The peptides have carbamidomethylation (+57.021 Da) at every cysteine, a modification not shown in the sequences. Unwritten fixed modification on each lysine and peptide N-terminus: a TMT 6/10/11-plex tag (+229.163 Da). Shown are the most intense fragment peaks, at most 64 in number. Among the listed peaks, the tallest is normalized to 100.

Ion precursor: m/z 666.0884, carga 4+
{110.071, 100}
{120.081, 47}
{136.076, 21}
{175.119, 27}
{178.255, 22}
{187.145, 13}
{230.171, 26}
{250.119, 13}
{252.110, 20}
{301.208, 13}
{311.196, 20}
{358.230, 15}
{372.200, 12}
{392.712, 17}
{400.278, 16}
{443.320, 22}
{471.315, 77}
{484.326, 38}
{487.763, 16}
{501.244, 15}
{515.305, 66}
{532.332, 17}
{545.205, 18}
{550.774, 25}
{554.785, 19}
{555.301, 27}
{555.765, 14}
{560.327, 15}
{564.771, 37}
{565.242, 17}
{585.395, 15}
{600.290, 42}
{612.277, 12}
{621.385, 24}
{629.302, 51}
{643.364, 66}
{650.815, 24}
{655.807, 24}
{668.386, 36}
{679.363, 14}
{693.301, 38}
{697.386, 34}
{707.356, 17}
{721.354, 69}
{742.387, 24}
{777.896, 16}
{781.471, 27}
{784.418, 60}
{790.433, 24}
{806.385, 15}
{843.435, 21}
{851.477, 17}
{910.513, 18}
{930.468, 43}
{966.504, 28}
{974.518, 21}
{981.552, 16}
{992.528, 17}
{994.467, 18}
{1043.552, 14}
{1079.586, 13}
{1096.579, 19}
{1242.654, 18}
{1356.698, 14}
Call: VSSGHSPSCAEILLSTIQEM(ox)NR
Match probability: 99%
Modified residues: oxidation on M20
Monoisotopic mass: 2660.3101 Da
Matched intensity: 46%
Source protein: Diguanylate cyclase (Dhaf_3290, B8G2F8)
Residues: 10-31
Observed mass: 2660.324 Da
Residues whose order the peaks leave open: V1-G4, P7-C9, E11-I12, S15-T16, E19-N21
Fragment ions: 110.07 -> imm. H, 721.35 -> b12^2, 784.42 -> b6, 629.30 -> y5-CH4SO, 930.47 -> y8-CH4SO, 600.29 -> b10^2, 693.30 -> y5, 564.77 -> b9^2, 697.39 -> b5, 175.12 -> y1, 230.17 -> tag ion, 742.39 -> y6-CH4SO, 655.81 -> b11-H2O^2, 843.44 -> y7-CH4SO, 994.47 -> y8, 545.21 -> int. PSCAE, 532.33 -> a4, 565.24 -> y4, 392.71 -> b6^2, 777.90 -> b13^2, 560.33 -> b4, 501.24 -> y4-CH4SO, 806.39 -> y6, 1043.55 -> y9-CH4SO, 555.77 -> b9-H2O^2, 372.20 -> y3-CH4SO

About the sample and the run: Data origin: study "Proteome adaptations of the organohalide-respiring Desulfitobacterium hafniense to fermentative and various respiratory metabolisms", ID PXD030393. Organism(s): Desulfitobacterium hafniense DCB-2. Experimental condition: strain: DCB-2; material: cells; extract: OFF-Gel peptide fraction; fraction: 05. Digest: trypsin. The peptide ions were fragmented by HCD; the mass spectrometer was Orbitrap Fusion Lumos.